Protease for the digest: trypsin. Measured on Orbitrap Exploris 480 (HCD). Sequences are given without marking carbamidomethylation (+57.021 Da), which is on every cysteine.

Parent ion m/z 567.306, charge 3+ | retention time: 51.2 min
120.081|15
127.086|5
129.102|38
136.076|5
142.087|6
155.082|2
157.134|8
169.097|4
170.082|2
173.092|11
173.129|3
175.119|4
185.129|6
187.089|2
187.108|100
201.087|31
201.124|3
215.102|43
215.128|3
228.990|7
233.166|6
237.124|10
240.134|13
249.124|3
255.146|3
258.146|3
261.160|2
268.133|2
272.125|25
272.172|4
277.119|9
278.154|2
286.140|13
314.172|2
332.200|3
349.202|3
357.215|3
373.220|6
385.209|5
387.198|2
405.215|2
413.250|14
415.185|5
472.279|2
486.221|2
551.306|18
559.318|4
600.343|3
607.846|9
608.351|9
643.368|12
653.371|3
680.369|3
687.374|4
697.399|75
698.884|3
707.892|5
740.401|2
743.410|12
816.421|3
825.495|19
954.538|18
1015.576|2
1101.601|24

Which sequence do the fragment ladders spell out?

The 3+ precursor ion, m/z 567.306, has neutral mass 1698.896 Da.

y ladder, read from the C-terminal end, beginning with water plus a proton (19.018):
y1 175.119: +156.101 = R
y2 272.172: +97.053 = P
y3 373.220: +101.048 = T
y5 600.343: +227.123 = tentatively A + R, or L/I + N, or Q + V, order unknown
y6 697.399: +97.056 = P
y7 825.495: +128.096 = K
y8 954.538: +129.043 = E
y9 1101.601: +147.063 = F
What remains between the final y ion and the whole peptide (MH+)? 598.30 = residues left unassigned

b series (read from the N-terminus; start 1.007, a proton):
b2 215.102: +214.095 = tentatively D + V, order unknown
b3 286.140: +71.038 = A
b4 415.185: +129.045 = E
b5 486.221: +71.036 = A

The complement of y 1101.601 lies 113.09 from b 486.221: L/I

Combined: (214.095 Da)AEALFEKP(227.123 Da)TPR. These steps give only the mass of each gap. I and L are not distinguished.

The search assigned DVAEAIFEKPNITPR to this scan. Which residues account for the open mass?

214.095: DV, 214.095 by calculation
227.123: NI, 227.127 by calculation
Total: 1698.894 Da calculated, 1698.896 Da from the precursor.

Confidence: firm
Peak labels: 120.081 [F immonium] | 157.134 [int AI-CO] | 173.092 [int AE-CO] | 175.119 [y1] | 185.129 [int AI] | 187.108 [a2] | 201.087 [int AE] | 215.102 [b2] | 233.166 [int IF-CO] | 249.124 [int FE-CO] | 255.146 [y2-NH3] | 258.146 [a3] | 261.160 [int IF] | 268.133 [b3-H2O] | 272.125 [int AEA] | 272.172 [y2] | 277.119 [int FE] | 286.140 [b3] | 314.172 [int EAI] | 332.200 [int AIF] | 349.202 [y6²⁺] | 373.220 [y3] | 385.209 [int AEAI] | 405.215 [int FEK] | 413.250 [y7²⁺] | 415.185 [b4] | 486.221 [b5] | 551.306 [y9²⁺] | 600.343 [y5] | 607.846 [y10²⁺] | 608.351 [y10²⁺ 13C] | 643.368 [y11²⁺] | 680.369 [y6-NH3] | 697.399 [y6] | 698.884 [y12-H2O²⁺] | 707.892 [y12²⁺] | 743.410 [y13²⁺] | 825.495 [y7] | 954.538 [y8] | 1101.601 [y9]